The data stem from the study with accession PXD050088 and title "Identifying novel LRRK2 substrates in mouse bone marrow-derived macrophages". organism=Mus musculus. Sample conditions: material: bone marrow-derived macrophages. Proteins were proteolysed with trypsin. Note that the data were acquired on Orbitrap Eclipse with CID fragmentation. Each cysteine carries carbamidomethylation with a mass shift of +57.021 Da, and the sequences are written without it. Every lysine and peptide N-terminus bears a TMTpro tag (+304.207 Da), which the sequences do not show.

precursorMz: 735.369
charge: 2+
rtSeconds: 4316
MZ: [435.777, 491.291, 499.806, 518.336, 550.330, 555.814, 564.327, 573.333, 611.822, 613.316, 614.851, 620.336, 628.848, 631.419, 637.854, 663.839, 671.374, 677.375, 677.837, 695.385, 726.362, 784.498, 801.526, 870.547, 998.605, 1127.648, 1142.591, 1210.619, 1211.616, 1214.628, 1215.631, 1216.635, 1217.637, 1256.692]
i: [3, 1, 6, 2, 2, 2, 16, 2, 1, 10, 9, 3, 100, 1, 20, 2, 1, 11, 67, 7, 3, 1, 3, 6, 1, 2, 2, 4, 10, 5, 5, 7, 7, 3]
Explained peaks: b6-H3PO4++ 435.777 | b7-H3PO4++ 499.806 | b2+ 518.336 | b8-H3PO4++ 564.327 | b8++ 613.316 | b9-H3PO4++ 628.848 | b3+ 631.419 | b9++ 677.837 | precursor-H2O++ 726.362 | b5-NH3+ 784.498 | b5+ 801.526 | b6-H3PO4+ 870.547 | b7-H3PO4+ 998.605 | b8-H3PO4+ 1127.648 | b9-H3PO4+ 1256.692
Possible identities:
  GRLGLS[Phospho]QEEP (prob. 0.99)
Modified residues: phosphorylation on S6
Theoretical neutral mass: 1468.7248 Da
Bonds covered: 5 of 9
Protein match: Maspardin (Spg21, Q9CQC8)
Location: 299-308
Organism: Mus musculus